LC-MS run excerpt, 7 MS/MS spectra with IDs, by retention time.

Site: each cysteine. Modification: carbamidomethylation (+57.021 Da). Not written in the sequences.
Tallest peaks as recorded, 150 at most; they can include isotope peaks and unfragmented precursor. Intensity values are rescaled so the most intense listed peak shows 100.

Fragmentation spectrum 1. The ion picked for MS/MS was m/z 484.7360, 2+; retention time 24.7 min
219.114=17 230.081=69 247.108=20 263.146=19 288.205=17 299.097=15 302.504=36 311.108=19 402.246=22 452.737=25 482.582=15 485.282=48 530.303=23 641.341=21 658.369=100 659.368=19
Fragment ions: 658.369 (y5); 452.737 (precursor-CH4SO 2+); 530.303 (y4); 402.246 (y3); 641.341 (y5-NH3); 247.108 (b2-CH4SO); 659.368 (y5 isotope); 311.108 (b2); 288.205 (y2)
Sequence: YM[Oxidation]QQNIR (0.99)
Error: +3.0 ppm | Protein match: Cadherin-2 (CDH2, P19022) | Observed mass: 967.457 Da

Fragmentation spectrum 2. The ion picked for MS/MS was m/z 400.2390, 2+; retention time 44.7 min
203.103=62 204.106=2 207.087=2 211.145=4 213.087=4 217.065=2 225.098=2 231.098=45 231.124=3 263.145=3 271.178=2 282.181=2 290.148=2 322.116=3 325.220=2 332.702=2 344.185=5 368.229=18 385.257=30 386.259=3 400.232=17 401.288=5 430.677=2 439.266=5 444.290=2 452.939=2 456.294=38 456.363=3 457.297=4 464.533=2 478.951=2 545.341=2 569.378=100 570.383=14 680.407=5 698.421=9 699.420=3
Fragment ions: 569.378 (y5); 203.103 (a2); 231.098 (b2); 456.294 (y4); 570.383 (y5 isotope); 698.421 (y6); 344.185 (b3); 439.266 (y4-NH3); 680.407 (y6-H2O); 457.297 (y4 isotope); 213.087 (b2-H2O); 211.145 (internal LP); 699.420 (y6 isotope); 204.106 (a2 isotope); 271.178 (y2-NH3); 282.181 (internal LPA)
Sequence: TELPALR (0.90)
Error: +4.4 ppm | Protein match: A disintegrin and metalloproteinase with thrombospondin motifs 10 (ADAMTS10, Q9H324) | Observed mass: 798.463 Da

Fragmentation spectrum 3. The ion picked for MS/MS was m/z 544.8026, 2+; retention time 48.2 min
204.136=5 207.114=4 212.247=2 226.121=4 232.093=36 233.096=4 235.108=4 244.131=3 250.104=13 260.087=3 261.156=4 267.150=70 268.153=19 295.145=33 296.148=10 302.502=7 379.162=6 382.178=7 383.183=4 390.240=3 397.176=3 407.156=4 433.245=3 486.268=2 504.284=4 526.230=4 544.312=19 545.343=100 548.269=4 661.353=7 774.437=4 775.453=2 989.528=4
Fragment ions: 661.353 (y6); 226.121 (b3-H2O); 989.528 (y10); 774.437 (y7); 548.269 (y5); 261.156 (y2); 244.131 (b3); 433.245 (y4)
Sequence: VGSALLDTANK (0.90)
Error: +3.0 ppm | Protein match: Cadherin EGF LAG seven-pass G-type receptor 2 (CELSR2, Q9HCU4) | Observed mass: 1087.591 Da

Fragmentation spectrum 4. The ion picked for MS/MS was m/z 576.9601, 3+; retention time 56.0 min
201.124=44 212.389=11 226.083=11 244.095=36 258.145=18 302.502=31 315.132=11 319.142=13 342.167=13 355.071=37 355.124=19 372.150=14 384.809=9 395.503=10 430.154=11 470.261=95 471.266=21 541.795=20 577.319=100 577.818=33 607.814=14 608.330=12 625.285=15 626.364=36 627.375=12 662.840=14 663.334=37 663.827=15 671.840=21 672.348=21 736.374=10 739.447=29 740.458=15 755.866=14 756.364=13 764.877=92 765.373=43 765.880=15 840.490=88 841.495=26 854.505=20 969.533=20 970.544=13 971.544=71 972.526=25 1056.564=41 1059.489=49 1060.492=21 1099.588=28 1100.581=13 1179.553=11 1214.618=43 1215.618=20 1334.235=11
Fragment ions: 470.261 (y4); 764.877 (y13 2+); 840.490 (y7); 971.544 (y8); 201.124 (b2); 1214.618 (y10); 765.373 (y13 2+ isotope); 663.334 (y11-NH3 2+); 244.095 (internal QD); 626.364 (y5); 739.447 (y6); 1099.588 (y9); 841.495 (y7 isotope); 671.840 (y11 2+); 471.266 (y4 isotope); 672.348 (y11 2+ isotope); 541.795 (y9-NH3 2+); 1215.618 (y10 isotope); 258.145 (b3); 765.880 (y13 2+ 2nd isotope); 607.814 (y10 2+); 662.840 (y11-H2O 2+); 755.866 (y13-H2O 2+); 372.150 (internal QDQ); 756.364 (y13-H2O 2+ isotope); 315.132 (internal GEQ); 736.374 (y12 2+)
Sequence: SLGEQDQMTLRPPEK (0.99)
Error: +4.2 ppm | Protein match: Nestin (NES, P48681) | Observed mass: 1727.858 Da

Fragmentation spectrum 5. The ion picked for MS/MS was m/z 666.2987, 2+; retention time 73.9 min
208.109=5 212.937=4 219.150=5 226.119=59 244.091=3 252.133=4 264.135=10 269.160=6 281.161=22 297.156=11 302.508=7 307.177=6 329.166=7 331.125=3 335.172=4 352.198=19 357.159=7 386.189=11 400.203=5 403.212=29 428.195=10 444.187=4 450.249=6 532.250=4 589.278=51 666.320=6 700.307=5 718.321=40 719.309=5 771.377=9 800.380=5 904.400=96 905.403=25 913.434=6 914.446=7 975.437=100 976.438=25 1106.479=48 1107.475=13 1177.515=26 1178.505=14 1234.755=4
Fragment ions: 975.437 (y8); 904.400 (y7); 226.119 (b3); 589.278 (y5); 1106.479 (y9); 718.321 (y6); 403.212 (y3); 1177.515 (y10); 905.403 (y7 isotope); 976.438 (y8 isotope); 1107.475 (y9 isotope); 386.189 (y3-NH3); 428.195 (b5); 329.166 (a4); 357.159 (b4); 400.203 (a5); 700.307 (y6-H2O); 208.109 (b3-H2O); 444.187 (y7-NH3 2+); 532.250 (y4)
Sequence: GPAMAWEGEPMR (0.99)
Error: +2.3 ppm | Protein match: Epithelial discoidin domain-containing receptor 1 (DDR1, Q08345) | Observed mass: 1330.583 Da

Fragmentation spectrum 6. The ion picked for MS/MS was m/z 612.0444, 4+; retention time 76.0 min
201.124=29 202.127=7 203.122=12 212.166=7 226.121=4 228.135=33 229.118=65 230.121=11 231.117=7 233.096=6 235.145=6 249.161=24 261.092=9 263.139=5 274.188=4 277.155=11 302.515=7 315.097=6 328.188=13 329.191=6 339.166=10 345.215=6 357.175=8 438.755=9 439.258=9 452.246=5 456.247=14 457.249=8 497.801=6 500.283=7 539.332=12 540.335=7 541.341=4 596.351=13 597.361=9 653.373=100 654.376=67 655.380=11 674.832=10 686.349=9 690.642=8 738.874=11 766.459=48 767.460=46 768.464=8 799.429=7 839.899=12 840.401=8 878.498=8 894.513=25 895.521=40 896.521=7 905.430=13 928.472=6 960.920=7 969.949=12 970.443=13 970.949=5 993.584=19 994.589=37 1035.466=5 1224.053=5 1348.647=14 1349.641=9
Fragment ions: 249.161 (a2); 1348.647 (y12); 970.443 (y17 2+ isotope); 905.430 (y16 2+); 969.949 (y17 2+); 839.899 (y15 2+); 738.874 (y13 2+); 277.155 (b2); 674.832 (y12 2+); 1349.641 (y12 isotope); 686.349 (y6); 690.642 (y18 3+); 840.401 (y15 2+ isotope); 500.283 (y4); 799.429 (y7); 928.472 (y8); 1035.466 (y18 2+); 970.949 (y17 2+ 2nd isotope); 274.188 (y2)
Sequence: LYVMEMSDKPGEHELGEPEVR (0.99)
Error: +5.4 ppm | Protein match: Probable carboxypeptidase X1 (CPXM1, Q96SM3) | Observed mass: 2444.148 Da
Likely co-fragmented peptide: VEVQIGGPGPLR, 2+, precursor 611.35. Ions: 229.118 (b2); 328.188 (b3); 456.247 (b4); 539.332 (y5); 596.351 (y6); 653.373 (y7); 766.459 (y8); 894.513 (y9); 993.584 (y10)

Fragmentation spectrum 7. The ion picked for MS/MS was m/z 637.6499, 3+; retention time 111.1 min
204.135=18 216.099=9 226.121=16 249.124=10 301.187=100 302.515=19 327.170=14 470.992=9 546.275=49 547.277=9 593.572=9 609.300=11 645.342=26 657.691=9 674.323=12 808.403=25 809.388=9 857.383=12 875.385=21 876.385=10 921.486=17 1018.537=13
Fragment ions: 301.187 (y3); 546.275 (y6); 645.342 (y7); 808.403 (y8); 875.385 (b8-H2O); 204.135 (y2); 921.486 (y9); 1018.537 (y10); 674.323 (b6-NH3); 876.385 (b8-H2O isotope); 547.277 (y6 isotope); 216.099 (b2)
Sequence: QSTLNFDSPLYVGGMPGK (0.90)
Error: +1.8 ppm | Protein match: Slit homolog 2 protein (SLIT2, O94813) | Observed mass: 1909.928 Da

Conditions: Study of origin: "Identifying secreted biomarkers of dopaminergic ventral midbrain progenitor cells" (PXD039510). Organism: Homo sapiens. Secreted proteins from human embryonic stem cell-derived caudal (dopaminergic) and rostral ventral midbrain progenitor cultures were compared by shotgun proteomics to find supernatant biomarkers for quality control of cell therapy products for Parkinson's disease. The two variants differ only by FGF8b addition at day 9 for the caudal condition; global supernatant and extracellular-vesicle enriched fractions were analysed. Day 17 low-protein (0.2% N2) culture supernatant: urea denaturation, DTT/IAA, ethanol precipitation, trypsin digestion, iRT peptides; vesicles enriched by ultracentrifugation. Label-free DDA/DIA on Q Exactive HF-X. Conditions of this sample: method: label-free LC-MS/MS, Q Exactive HF-X. The protein sample was treated with trypsin for digestion. The technique used to fragment the peptides was HCD.